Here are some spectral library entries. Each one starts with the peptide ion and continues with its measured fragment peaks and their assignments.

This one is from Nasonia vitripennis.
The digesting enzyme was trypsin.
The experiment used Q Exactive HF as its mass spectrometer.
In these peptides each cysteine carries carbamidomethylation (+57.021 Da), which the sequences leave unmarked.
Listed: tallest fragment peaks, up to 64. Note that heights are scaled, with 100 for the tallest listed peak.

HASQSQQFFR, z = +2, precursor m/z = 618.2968
(86.097,20)
(101.071,30) (immonium Q)
(110.071,97) (immonium H)
(120.081,9) (immonium F)
(129.066,5)
(129.102,49)
(130.087,9)
(136.075,10)
(138.066,6)
(147.112,22)
(164.081,4)
(166.085,9)
(169.133,5)
(175.119,22) (y1)
(180.101,22)
(181.108,49) (a2)
(183.112,4)
(197.128,6)
(200.139,11)
(209.103,100) (b2)
(213.086,5)
(215.138,4)
(228.134,3)
(242.150,4)
(242.186,5)
(244.099,3)
(248.113,10)
(260.196,25)
(261.126,9)
(272.171,6)
(323.134,11)
(332.193,4)
(341.144,41)
(343.233,5)
(359.155,49)
(370.245,8)
(371.227,8)
(388.254,11)
(444.242,5)
(454.228,5)
(469.253,5) (y3)
(472.241,13)
(489.305,14)
(518.293,3)
(582.320,7)
(585.817,3)
(597.307,3) (y4)
(600.334,61)
(600.782,6)
(609.293,26) (parent-H2O++)
(635.304,5)
(790.408,5)
(812.402,13) (y6)
(861.441,3)
(903.468,6)
(914.397,4) (b8)
(940.460,11) (y7)
(973.493,6)
(974.507,13)
(990.475,6)
(1009.487,10) (y8-H2O)
(1010.476,6) (y8-NH3)
(1027.492,75) (y8)
(1098.529,44) (y9)
Reliability: 0.99

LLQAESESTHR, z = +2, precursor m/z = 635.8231
(123.553,21)
(129.102,63)
(175.119,28) (y1)
(199.180,94) (a2)
(214.909,36)
(227.176,31) (b2)
(244.166,29)
(285.994,19)
(513.730,57) (y9-H2O++)
(514.226,61) (y9-NH3++)
(716.328,64) (y6)
(845.378,27) (y7)
(916.409,100) (y8)
(1044.463,61) (y9)
Reliability: 0.99

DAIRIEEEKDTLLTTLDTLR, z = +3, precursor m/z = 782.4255
(171.112,13)
(173.129,6)
(175.119,13) (y1)
(185.128,13) (int(AI))
(187.144,9) (int(TL-CO))
(215.139,18) (int(TL))
(221.129,6)
(226.119,6)
(244.129,11) (y4-NH3++)
(270.181,6)
(276.166,19) (b5-H2O++)
(298.212,8)
(341.219,8)
(389.250,16) (y3)
(440.256,7)
(456.255,9) (b4)
(504.276,13) (y4)
(581.326,7)
(591.291,12) (b10-H2O++)
(599.333,8)
(600.297,29) (b10++)
(617.358,15) (y5)
(641.813,10) (b11-H2O++)
(650.821,18) (b11++)
(684.358,6)
(684.859,7)
(693.366,19)
(698.376,21) (b6)
(698.858,6)
(707.360,7) (b12++)
(707.862,7) (b12++ iso1)
(718.406,35) (y6)
(740.900,6)
(747.377,7)
(749.906,14)
(764.394,6)
(773.387,8)
(773.880,7)
(776.419,15) (parent-H2O+++)
(795.364,6)
(802.366,10)
(818.372,6)
(819.456,100) (y7)
(827.422,25) (b7)
(932.538,77) (y8)
(940.429,7)
(956.464,37) (b8)
(965.430,27)
(973.493,13)
(975.491,9)
(995.460,7)
(996.473,7)
(1025.022,6)
(1045.624,18) (y9)
(1078.514,15)
(1084.558,14) (b9)
(1109.550,12)
(1146.681,12)
(1147.664,7)
(1199.584,12) (b10)
(1207.627,6)
(1222.618,6)
(1261.705,15) (y11)
(1321.651,8)
Reliability: 0.99

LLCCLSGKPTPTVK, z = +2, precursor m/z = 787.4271
(110.071,7)
(129.102,43) (y1-H2O)
(130.086,20) (y1-NH3)
(133.043,39) (immonium C(cam))
(147.112,36) (y1)
(175.119,10)
(178.064,12)
(181.096,5)
(199.180,43) (a2)
(227.174,24) (b2)
(246.181,15) (y2)
(274.121,9) (int(LC))
(296.195,6)
(321.068,21) (int(CC))
(343.142,14)
(347.228,8) (y3)
(387.205,34) (b3)
(404.231,10)
(426.269,6) (y4-H2O)
(434.151,22) (int(LCC))
(444.281,44) (y4)
(456.226,19)
(495.270,6)
(519.239,5) (a4)
(521.182,6) (int(CCLS))
(547.235,20) (b4)
(569.306,5)
(594.325,12) (y11++)
(624.370,9) (y6-H2O)
(632.328,9) (a5)
(642.380,69) (y6)
(656.331,6)
(660.316,8) (b5)
(665.334,10) (y12-H2O++)
(665.834,11) (y12-H2O++ iso1)
(674.340,100) (y12++)
(706.293,6)
(730.881,30) (y13++)
(742.712,7)
(743.052,16)
(743.383,9)
(747.348,8) (b6)
(754.854,9)
(755.868,5)
(765.402,10)
(768.420,6)
(770.462,8)
(778.420,13) (parent-H2O++)
(778.909,6) (parent-NH3++)
(827.496,43) (y8)
(886.443,5)
(896.506,6)
(904.395,5)
(914.529,88) (y9)
(932.465,9) (b8)
(1027.614,40) (y10)
(1040.993,6)
(1041.520,5)
(1065.037,5)
(1065.543,9)
(1130.562,12) (b10)
(1187.640,41) (y11)
(1347.675,31) (y12)
(1427.727,7) (b13)
Reliability: 0.99